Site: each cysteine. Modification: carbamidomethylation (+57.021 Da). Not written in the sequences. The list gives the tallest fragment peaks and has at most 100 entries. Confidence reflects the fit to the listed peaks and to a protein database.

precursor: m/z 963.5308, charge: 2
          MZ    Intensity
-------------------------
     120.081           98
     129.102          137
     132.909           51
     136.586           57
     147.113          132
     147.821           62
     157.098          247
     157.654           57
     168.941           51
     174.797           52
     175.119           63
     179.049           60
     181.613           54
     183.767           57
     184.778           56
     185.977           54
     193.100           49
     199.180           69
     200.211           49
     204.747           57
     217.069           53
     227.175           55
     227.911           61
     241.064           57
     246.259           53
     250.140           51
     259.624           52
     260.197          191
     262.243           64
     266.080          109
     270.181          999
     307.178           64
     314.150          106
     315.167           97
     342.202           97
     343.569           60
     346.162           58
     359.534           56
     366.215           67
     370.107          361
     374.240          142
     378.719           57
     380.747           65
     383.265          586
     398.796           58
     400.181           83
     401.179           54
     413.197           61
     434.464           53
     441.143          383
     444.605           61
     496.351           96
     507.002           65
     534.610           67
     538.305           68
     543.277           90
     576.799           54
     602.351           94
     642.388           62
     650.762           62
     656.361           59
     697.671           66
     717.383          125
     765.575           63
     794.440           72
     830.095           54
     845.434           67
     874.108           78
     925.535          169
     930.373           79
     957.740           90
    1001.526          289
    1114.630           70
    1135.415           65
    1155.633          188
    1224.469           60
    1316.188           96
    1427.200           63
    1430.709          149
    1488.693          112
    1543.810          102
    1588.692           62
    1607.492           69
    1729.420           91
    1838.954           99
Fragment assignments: 147.11 [y1 +K] | 260.20 [y2 +L] | 374.24 [y3 +N] | 602.35 [y5 +VE] | 717.38 [y6 +D] | 845.43 [y7 +Q] | 1001.53 [y9 +GV] | 1430.71 [y13] | 1543.81 [y14 +I] | 157.10 [b1 +(carb)-L] | 270.18 [b2 +L] | 383.27 [b3 +I] | 496.35 [b4 +I] | 925.54 [b8] | 794.44 [b7-H2O] | 129.10 [a1] | 199.18 [int LI-CO] | 227.18 [int LI] | 315.17 [int SNL] | 342.20 [int IID] | 400.18 [int GVQD]
Peptide: (carb)-LLIIDSNLGVQDVENLK, secure, 99%
Mods: carbamylation on the N-terminus | Share of listed intensity explained: 45% | Cleavages seen: 11 of 16 | Species: Homo sapiens | Stretches of unproven order: D5-L8, G9-V10, V13-E14

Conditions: The sample was taken from Homo sapiens. Recorded for this sample: clinical group: histologically normal; time: adult; material: CD4+ T cells; extract: basic reversed-phase peptide fractionation; method: basic reversed-phase fractionation, LTQ Orbitrap Elite; fraction: 17. The digesting enzyme was trypsin. Ions fragmented via HCD.